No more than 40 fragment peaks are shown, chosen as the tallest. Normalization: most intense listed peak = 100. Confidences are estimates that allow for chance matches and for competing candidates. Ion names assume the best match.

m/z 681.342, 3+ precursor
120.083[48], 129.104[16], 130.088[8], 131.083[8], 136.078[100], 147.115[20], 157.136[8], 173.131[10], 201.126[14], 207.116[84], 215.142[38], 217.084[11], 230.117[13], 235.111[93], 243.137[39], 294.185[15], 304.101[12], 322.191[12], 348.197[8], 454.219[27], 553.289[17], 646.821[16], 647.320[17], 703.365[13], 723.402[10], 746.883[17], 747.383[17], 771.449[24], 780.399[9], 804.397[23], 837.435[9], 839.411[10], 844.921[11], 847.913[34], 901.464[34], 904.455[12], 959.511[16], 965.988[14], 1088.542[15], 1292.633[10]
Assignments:
y_1 +K	147.115
y_2 +F	294.185
y_3 +C[+57.0215]	454.219
y_4 +V	553.289
y_6 +AV	723.402
y_7 +N	837.435
y_10 +GGH	1088.542
y_12 +GF	1292.633
y_12²⁺	646.821
y_13²⁺ +L	703.365
y_14²⁺ +S	746.883
y_15²⁺ +N[+0.9840]	804.397
y_16²⁺ +S	847.913
y_17²⁺ +L	904.455
b_2 +YA	235.111
b_3 +L	348.197
y_1-H2O	129.104
y_1-NH3	130.088
a_2	207.116
int(LS-CO)	173.131
int(LS)	201.126
imm(F)	120.083
imm(Y)	136.078
y_12²⁺ iso1	647.320
y_14²⁺ iso1	747.383
Rank 1: YALSN[+0.9840]SLGFGGHNAVVC[+57.0215]FK
Assignment confidence: 98%
Calculated monoisotopic mass: 2040.9727 Da
Matched intensity: 72%
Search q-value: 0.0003
Precursor neutral mass: 2041.004 Da

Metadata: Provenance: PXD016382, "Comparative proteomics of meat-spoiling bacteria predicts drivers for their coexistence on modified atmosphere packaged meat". Sample conditions: material: bacterial cells; medium: meat simulation medium; time: exponential growth phase. Digestion protease: trypsin. Acquisition: HCD on Q Exactive HF-X.